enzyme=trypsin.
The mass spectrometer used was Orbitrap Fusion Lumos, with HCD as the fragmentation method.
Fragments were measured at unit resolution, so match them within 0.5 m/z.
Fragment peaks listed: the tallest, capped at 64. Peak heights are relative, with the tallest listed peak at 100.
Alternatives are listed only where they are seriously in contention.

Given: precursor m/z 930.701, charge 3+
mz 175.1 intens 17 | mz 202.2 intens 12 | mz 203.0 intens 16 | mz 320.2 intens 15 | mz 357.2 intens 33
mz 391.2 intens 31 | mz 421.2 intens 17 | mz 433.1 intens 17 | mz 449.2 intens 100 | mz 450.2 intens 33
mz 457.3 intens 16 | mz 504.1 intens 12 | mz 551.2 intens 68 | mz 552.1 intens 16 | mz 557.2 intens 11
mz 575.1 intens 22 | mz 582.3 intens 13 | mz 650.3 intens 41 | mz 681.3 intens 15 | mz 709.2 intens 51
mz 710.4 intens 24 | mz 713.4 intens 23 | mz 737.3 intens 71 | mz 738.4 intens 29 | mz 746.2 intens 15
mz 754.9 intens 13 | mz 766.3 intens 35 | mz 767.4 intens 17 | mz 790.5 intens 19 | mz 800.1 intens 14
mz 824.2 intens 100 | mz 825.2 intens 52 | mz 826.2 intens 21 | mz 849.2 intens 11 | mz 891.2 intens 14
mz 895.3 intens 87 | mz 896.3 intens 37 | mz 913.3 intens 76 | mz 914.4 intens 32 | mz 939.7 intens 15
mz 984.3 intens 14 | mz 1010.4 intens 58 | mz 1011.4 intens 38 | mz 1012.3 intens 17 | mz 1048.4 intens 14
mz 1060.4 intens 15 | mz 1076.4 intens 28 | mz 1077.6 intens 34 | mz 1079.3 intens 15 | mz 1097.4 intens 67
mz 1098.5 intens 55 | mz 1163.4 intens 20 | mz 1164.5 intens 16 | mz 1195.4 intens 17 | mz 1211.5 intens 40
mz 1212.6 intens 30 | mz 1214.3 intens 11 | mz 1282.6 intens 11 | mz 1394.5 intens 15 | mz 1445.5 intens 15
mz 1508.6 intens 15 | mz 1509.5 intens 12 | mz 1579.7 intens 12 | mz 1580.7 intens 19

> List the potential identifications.
RYEPYGM(ox)YSDDDANSDASSVC(cam)SER
Assignment confidence: very high

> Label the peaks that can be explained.
175.1 -> y(1) | 320.2 -> b(2) | 391.2 -> y(3) | 421.2 -> a(3) | 449.2 -> b(3) | 450.2 -> b(3) isotope | 457.3 -> b(7)++ | 551.2 -> y(4) | 552.1 -> y(4) isotope | 582.3 -> b(9)++ | 650.3 -> y(5) | 681.3 -> a(5) | 709.2 -> b(5) | 710.4 -> b(5) isotope | 737.3 -> y(6) | 738.4 -> y(6) isotope | 754.9 -> b(12)++ | 766.3 -> b(6) | 767.4 -> b(6) isotope | 790.5 -> b(13)++ | 824.2 -> y(7) | 825.2 -> y(7) isotope | 891.2 -> b(15)++ | 895.3 -> y(8) | 896.3 -> y(8) isotope | 913.3 -> b(7) | 914.4 -> b(7) isotope | 984.3 -> b(17)++ | 1010.4 -> y(9) | 1011.4 -> y(9) isotope | 1048.4 -> a(8) | 1076.4 -> b(8) | 1097.4 -> y(10) | 1098.5 -> y(10) isotope | 1163.4 -> b(9) | 1164.5 -> b(9) isotope | 1211.5 -> y(11) | 1212.6 -> y(11) isotope | 1282.6 -> y(12) | 1508.6 -> b(12) | 1509.5 -> b(12) isotope | 1579.7 -> b(13)

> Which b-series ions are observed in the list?
b2, b3, b5, b6, b7, b8, b9, b12, b13, b15 and b17.

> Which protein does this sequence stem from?
CLIP-associating protein 1 (CLASP1, Q7Z460, Homo sapiens), residues 815 to 838.